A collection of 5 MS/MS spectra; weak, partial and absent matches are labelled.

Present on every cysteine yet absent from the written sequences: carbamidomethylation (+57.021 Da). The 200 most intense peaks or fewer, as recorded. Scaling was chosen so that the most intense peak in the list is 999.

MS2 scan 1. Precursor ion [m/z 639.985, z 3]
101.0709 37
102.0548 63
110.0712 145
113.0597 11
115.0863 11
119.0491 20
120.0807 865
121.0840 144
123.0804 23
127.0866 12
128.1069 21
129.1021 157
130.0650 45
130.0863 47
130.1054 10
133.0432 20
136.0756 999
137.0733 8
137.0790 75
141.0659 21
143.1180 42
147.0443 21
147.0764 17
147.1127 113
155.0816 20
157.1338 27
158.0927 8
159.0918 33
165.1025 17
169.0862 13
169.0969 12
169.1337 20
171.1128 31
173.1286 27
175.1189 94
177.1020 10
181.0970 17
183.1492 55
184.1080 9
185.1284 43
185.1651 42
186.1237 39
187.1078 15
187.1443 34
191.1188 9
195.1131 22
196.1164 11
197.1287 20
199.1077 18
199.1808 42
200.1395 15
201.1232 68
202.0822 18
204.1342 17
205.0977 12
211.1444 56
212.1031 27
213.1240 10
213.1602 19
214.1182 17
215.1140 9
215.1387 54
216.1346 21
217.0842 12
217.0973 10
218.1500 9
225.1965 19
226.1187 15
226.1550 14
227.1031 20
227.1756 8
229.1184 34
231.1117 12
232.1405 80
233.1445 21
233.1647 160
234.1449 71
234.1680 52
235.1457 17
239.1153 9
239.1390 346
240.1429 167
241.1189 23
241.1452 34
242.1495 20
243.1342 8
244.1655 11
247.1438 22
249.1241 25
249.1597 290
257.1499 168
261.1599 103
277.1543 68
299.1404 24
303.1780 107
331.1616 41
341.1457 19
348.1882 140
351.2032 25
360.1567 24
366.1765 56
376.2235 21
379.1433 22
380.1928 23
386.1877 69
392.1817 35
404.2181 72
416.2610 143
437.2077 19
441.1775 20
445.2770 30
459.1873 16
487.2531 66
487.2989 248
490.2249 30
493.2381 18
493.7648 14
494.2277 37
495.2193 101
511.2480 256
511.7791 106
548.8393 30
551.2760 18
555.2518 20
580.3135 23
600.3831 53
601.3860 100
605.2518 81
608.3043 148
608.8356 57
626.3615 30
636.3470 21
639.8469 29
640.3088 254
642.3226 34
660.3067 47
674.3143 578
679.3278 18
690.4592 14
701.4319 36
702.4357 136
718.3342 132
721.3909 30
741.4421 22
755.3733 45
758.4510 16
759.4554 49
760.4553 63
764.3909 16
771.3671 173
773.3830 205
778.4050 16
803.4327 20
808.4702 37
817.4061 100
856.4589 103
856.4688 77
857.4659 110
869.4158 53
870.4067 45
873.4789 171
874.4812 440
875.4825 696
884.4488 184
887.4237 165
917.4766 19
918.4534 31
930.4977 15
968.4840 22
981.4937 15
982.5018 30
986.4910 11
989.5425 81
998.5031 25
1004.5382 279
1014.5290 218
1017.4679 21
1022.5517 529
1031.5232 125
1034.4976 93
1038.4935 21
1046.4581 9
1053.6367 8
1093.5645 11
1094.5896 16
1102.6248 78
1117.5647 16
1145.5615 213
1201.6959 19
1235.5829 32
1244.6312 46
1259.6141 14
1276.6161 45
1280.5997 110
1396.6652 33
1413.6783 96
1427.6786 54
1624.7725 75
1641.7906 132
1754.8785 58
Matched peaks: 102.0548 immonium E, 110.0712 immonium H, 120.0807 immonium F, 121.0840 immonium F 13C, 129.1021 y1-H2O, 130.0863 y1-NH3, 130.1054 y1-H2O 13C, 136.0756 immonium Y, 137.0790 immonium Y 13C, 147.1127 y1, 186.1237 NV-CO internal, 201.1232 LD-CO internal, 202.0822 NS internal, 214.1182 NV internal, 215.1387 EL-CO internal, 216.1346 y2-H2O, 229.1184 LD internal, 233.1647 LF-CO internal, 234.1449 y2, 234.1680 LF-CO internal 13C, 235.1457 y2 13C, 243.1342 EL internal, 249.1597 a2, 261.1599 LF internal, 277.1543 b2, 331.1616 y3-NH3, 348.1882 y3, 366.1765 DLH internal, 380.1928 LHE internal, 386.1877 b6(2+), 392.1817 b3, 441.1775 YYN internal, 487.2531 b4-H2O, 493.2381 y4-H2O, 494.2277 y4-NH3, 495.2193 DLHE internal, 511.2480 y4, 642.3226 b5, 674.3143 y5, 755.3733 y6-H2O, 771.3671 b6, 773.3830 y6, 856.4589 a7, 857.4659 a7 13C, 869.4158 y7-H2O, 870.4067 y7-NH3, 884.4488 b7, 887.4237 y7, 1017.4679 y8-NH3, 1031.5232 b8, 1034.4976 y8, 1117.5647 a9, 1145.5615 b9, 1244.6312 b10, 1276.6161 y10, 1396.6652 y11-NH3, 1413.6783 y11, 1624.7725 y13-NH3, 1641.7906 y13, 1754.8785 y14
Match: YLDLHELFNVYYNSK
Conf.: fair

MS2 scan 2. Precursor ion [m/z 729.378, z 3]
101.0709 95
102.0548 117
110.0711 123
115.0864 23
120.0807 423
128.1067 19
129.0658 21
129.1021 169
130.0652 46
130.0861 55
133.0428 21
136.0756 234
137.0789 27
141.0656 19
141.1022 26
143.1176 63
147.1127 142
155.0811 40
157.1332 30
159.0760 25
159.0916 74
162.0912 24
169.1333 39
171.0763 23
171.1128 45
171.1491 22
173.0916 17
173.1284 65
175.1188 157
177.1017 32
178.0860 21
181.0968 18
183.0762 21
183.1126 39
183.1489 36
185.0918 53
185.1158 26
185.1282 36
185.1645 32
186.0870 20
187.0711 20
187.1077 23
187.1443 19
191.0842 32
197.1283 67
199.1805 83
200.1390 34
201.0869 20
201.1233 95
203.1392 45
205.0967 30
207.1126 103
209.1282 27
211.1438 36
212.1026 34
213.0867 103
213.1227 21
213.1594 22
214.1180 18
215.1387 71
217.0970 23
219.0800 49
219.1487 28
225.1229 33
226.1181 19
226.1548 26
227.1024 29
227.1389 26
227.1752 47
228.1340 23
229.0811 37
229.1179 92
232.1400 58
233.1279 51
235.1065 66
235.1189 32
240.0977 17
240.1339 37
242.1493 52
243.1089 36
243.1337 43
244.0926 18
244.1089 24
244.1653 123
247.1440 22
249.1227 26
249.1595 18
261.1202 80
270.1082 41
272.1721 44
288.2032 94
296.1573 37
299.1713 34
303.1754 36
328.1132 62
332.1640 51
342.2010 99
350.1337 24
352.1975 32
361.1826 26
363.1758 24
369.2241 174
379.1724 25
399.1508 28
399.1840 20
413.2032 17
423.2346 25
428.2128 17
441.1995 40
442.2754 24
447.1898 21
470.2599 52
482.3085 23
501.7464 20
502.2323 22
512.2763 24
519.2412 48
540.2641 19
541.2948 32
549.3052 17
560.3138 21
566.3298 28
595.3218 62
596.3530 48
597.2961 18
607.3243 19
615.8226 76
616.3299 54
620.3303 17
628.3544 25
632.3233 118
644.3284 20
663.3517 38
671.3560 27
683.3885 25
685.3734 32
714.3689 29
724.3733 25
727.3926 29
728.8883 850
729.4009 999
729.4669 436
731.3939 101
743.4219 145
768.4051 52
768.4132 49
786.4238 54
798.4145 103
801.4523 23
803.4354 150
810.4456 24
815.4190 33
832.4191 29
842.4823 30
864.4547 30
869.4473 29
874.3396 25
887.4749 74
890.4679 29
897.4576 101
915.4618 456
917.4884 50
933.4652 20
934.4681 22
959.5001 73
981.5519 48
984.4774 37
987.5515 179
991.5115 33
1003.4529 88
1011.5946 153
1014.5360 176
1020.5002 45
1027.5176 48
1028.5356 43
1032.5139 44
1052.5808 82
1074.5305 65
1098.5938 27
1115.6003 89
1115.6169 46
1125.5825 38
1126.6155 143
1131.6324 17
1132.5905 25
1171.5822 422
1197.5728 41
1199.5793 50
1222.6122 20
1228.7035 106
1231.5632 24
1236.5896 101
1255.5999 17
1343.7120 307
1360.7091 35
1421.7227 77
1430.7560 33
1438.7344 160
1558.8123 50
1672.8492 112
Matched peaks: 101.0709 immonium Q, 102.0548 immonium E, 129.1021 y1-H2O, 130.0861 y1-NH3, 147.1127 y1, 159.0916 immonium W, 328.1132 PDD internal, 441.1995 EVPD internal, 442.2754 b4, 519.2412 y4, 540.2641 PDDLV internal, 628.3544 b5, 632.3233 y5, 685.3734 b6, 714.3689 y6-NH3, 731.3939 y6, 768.4132 b7-H2O, 786.4238 b7, 887.4749 a8, 897.4576 b8-H2O, 915.4618 b8, 959.5001 y8, 1014.5360 b9, 1074.5305 y9, 1171.5822 y10
Match: RLATWGTEVPDDLVLDEQK with an M+1 precursor
Conf.: firm
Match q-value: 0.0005

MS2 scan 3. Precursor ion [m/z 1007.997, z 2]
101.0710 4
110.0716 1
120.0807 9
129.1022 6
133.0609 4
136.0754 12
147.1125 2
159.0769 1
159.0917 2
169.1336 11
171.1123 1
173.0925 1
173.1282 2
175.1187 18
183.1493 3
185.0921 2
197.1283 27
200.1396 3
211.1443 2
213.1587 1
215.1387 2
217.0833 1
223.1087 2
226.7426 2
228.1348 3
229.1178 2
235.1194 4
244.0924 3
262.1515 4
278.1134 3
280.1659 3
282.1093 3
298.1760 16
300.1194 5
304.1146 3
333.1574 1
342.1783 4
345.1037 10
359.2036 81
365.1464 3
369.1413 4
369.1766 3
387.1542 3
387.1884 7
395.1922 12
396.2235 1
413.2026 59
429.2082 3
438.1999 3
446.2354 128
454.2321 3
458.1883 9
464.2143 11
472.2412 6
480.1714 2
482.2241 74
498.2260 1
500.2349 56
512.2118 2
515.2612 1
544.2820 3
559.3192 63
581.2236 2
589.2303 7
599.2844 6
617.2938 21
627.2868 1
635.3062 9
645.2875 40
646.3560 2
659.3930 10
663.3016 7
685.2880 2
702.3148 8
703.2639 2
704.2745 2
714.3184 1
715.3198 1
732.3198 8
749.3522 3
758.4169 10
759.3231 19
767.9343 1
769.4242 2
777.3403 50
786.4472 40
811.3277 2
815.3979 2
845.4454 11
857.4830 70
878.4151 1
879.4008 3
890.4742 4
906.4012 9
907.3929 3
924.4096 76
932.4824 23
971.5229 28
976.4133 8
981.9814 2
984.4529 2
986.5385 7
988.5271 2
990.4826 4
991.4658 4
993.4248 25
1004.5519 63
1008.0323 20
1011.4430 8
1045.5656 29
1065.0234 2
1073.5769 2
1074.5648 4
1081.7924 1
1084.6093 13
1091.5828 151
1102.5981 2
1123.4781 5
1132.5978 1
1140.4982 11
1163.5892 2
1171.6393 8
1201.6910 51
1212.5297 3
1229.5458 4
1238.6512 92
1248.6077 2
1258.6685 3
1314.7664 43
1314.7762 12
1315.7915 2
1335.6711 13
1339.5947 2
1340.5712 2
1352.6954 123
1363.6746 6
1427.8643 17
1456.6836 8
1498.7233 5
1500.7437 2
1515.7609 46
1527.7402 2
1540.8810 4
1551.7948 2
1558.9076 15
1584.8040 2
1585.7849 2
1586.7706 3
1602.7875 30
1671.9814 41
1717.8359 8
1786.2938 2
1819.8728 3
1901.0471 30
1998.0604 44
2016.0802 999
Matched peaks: 101.0710 immonium Q, 120.0807 immonium F, 136.0754 immonium Y, 159.0769 GT internal, 169.1336 a2, 175.1187 y1, 185.0921 SP internal, 197.1283 b2, 200.1396 QV-CO internal, 213.1587 VL internal, 217.0833 TD internal, 228.1348 QV internal, 262.1515 y2, 278.1134 YN internal, 280.1659 b3-H2O, 298.1760 b3, 304.1146 TDS internal, 342.1783 y3-NH3, 359.2036 y3, 365.1464 SYN internal, 395.1922 b4-H2O, 413.2026 b4, 429.2082 y4-NH3, 446.2354 y4, 472.2412 a5, 480.1714 DSYN internal, 482.2241 b5-H2O, 500.2349 b5, 512.2118 SYNF internal, 559.3192 y5, 635.3062 a6, 645.2875 b6-H2O, 663.3016 b6, 759.3231 b7-H2O, 769.4242 y7-NH3, 777.3403 b7, 786.4472 y7, 857.4830 y8, 906.4012 b8-H2O, 924.4096 b8, 986.5385 y9-H2O, 993.4248 b9-H2O, 1004.5519 y9, 1011.4430 b9, 1073.5769 y10-H2O, 1074.5648 y10-NH3, 1091.5828 y10, 1140.4982 b10-H2O, 1212.5297 b11-NH3, 1229.5458 b11, 1238.6512 y11, 1335.6711 y12-NH3, 1339.5947 b12-H2O, 1340.5712 b12-NH3, 1352.6954 y12, 1456.6836 b13, 1498.7233 y13-NH3, 1515.7609 y13, 1602.7875 y14
Match: (+26)-LGTDSYNFSFAQVLSPSR
Conf.: good
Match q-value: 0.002

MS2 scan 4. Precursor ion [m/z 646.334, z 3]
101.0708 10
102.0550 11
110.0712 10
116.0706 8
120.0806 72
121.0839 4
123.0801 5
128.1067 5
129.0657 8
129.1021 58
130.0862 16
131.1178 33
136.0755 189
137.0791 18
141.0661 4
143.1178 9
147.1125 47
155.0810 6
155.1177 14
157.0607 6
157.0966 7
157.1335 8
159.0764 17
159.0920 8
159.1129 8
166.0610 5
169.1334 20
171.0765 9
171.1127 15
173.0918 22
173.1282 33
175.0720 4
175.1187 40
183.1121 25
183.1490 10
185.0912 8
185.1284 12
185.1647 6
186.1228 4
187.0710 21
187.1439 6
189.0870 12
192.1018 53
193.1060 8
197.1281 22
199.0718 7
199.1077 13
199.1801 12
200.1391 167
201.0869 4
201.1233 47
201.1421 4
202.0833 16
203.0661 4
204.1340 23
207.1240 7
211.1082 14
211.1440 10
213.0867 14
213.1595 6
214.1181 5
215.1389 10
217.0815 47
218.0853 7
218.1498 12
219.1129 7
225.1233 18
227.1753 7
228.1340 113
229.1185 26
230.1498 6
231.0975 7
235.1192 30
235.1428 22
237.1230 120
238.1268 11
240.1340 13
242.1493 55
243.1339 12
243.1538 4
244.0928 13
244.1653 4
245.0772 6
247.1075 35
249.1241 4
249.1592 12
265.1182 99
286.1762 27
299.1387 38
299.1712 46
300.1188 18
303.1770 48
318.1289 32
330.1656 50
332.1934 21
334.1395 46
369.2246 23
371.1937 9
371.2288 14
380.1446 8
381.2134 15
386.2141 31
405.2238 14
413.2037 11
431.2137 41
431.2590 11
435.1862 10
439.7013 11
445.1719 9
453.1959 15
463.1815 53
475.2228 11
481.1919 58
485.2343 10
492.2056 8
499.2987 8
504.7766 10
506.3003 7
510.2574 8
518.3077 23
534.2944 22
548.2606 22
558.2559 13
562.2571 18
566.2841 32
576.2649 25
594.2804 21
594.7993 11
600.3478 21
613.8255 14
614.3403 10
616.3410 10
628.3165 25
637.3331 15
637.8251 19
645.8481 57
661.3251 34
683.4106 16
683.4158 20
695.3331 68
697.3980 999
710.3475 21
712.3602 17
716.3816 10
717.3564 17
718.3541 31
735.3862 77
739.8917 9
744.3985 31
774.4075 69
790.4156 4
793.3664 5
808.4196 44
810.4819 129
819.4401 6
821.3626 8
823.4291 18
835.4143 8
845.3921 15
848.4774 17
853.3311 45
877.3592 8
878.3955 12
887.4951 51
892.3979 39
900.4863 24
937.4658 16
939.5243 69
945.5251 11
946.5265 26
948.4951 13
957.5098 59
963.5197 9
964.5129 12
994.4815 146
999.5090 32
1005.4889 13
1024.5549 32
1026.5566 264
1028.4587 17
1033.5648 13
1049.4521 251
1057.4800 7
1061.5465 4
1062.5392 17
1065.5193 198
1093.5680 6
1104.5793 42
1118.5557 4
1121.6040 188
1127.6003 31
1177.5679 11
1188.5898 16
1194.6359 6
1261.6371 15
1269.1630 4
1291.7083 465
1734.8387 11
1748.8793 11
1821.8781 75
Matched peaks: 101.0708 immonium Q, 110.0712 immonium H, 175.1187 y1, 199.1801 a2, 227.1753 b2, 303.1770 y2, 475.2228 y4, 562.2571 y5, 661.3251 y6, 774.4075 y7, 887.4951 y8, 1024.5549 y9, 1104.5793 y10-NH3, 1121.6040 y10, 1291.7083 y12
Match: LLCGSDGLPHLIVSGDQR
Conf.: firm
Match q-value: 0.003
Termini: one end was not made by the enzyme

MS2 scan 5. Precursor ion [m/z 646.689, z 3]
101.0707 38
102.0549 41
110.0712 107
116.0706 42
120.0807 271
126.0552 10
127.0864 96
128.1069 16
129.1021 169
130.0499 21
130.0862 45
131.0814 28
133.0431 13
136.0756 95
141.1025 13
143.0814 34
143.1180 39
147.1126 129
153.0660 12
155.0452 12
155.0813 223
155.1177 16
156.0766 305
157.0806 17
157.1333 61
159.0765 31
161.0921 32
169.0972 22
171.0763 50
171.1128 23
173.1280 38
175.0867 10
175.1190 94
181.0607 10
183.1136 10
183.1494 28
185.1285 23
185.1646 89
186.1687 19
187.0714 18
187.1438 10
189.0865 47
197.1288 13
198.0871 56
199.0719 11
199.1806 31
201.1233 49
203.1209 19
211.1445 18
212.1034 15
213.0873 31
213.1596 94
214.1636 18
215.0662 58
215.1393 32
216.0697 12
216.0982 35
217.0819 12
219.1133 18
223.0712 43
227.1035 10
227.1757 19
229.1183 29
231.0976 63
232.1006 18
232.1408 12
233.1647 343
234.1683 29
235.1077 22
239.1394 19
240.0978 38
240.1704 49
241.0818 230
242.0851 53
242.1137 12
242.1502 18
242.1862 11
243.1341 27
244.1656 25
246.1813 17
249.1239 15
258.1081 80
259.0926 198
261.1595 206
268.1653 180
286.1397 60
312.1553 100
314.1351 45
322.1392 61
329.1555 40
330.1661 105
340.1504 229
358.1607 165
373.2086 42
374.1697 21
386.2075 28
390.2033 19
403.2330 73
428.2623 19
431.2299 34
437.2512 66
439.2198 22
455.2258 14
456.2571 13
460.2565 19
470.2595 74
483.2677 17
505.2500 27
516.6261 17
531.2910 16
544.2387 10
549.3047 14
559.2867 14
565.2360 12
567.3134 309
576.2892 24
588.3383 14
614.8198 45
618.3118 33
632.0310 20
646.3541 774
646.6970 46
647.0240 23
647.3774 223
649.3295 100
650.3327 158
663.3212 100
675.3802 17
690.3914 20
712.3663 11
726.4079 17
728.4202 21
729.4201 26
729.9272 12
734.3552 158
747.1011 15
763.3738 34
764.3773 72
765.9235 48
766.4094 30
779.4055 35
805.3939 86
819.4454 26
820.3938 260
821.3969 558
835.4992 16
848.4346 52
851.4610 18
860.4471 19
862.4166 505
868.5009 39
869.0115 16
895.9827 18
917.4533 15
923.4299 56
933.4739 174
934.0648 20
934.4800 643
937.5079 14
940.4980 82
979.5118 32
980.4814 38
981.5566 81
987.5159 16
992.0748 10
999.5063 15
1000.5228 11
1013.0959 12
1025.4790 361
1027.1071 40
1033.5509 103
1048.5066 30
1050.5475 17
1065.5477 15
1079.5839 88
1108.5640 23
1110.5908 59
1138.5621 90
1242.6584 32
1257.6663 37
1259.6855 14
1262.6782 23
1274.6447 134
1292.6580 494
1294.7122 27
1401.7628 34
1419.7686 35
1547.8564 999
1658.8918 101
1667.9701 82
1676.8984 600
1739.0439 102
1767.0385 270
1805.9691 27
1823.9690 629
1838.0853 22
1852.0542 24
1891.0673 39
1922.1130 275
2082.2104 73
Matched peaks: 102.0549 immonium E, 120.0807 immonium F, 129.1021 y1-H2O, 130.0862 y1-NH3, 136.0756 immonium Y, 147.1126 y1, 233.1647 a2, 234.1683 a2 13C, 261.1595 b2, 373.2086 y3, 374.1697 FEP internal, 390.2033 b3, 470.2595 y4, 516.6261 y13(3+), 531.2910 b9-H2O(2+), 549.3047 y5-H2O, 567.3134 y5, 646.3541 p(3+), 690.3914 PRPPLE internal, 765.9235 y13-NH3(2+), 819.4454 b7-H2O, 895.9827 b15(2+), 987.5159 y8, 1079.5839 b9, 1242.6584 b10, 1294.7122 y11, 1547.8564 y13, 1658.8918 y14-H2O, 1676.8984 y14, 1805.9691 y15-H2O, 1823.9690 y15
Match: LFEPRPPLEYKPPPEK with an M+1 precursor
Conf.: firm
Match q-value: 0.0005

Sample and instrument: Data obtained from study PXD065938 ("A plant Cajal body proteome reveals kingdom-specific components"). The sample was sourced from Nicotiana benthamiana. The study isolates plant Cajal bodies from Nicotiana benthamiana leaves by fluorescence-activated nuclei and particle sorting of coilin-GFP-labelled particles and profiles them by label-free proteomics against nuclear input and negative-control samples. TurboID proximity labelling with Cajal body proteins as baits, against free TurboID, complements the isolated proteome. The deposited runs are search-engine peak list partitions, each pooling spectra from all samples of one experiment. Protease for the digest: trypsin. Processing: isotope clusters collapsed and converted to charge 1; other peaks left as measured.